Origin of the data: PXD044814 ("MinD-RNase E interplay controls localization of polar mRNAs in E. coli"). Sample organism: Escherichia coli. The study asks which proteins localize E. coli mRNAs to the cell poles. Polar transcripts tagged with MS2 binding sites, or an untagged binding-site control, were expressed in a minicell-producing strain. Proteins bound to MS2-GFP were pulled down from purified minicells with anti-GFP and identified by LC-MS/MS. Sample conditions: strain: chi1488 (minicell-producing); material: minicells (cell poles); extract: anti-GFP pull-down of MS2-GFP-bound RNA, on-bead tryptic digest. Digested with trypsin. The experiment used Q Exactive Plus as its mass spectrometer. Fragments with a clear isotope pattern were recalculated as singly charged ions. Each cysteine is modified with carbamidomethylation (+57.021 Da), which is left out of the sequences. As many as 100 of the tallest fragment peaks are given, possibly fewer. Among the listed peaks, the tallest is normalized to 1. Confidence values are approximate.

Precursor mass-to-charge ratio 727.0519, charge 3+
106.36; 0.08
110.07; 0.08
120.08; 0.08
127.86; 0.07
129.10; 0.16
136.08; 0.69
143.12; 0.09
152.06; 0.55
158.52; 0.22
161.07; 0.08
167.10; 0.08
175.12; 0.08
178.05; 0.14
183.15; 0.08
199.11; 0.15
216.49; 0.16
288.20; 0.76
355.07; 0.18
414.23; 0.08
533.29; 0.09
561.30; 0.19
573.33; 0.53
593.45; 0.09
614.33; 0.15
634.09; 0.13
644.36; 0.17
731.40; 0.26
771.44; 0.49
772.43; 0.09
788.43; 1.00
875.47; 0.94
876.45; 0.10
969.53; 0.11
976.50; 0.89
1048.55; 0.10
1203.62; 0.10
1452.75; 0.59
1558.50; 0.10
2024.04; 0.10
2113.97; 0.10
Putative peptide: VGKEFPLPTYATSGSAGLDLR (confidence 0.99)
Calculated mass: 2178.1321 Da; Matched intensity: 66%; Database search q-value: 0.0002; Organism: Escherichia coli; Measured neutral mass: 2178.134 Da; Residues whose order the peaks leave open: V1-E4, P6-L7, P8-T9, Y10-A11, G17-D19
Peaks accounted for:
Imm-F	120.08
a(2)	129.10
Imm-Y	136.08
y(1)	175.12
b(4)-NH3²⁺	199.11
y(2)	288.20
b(4)	414.23
b(5)	561.30
y(5)	573.33
y(6)	644.36
y(7)	731.40
b(7)	771.44
y(8)	788.43
y(9)	875.47
b(9)	969.53
y(10)	976.50
b(11)	1203.62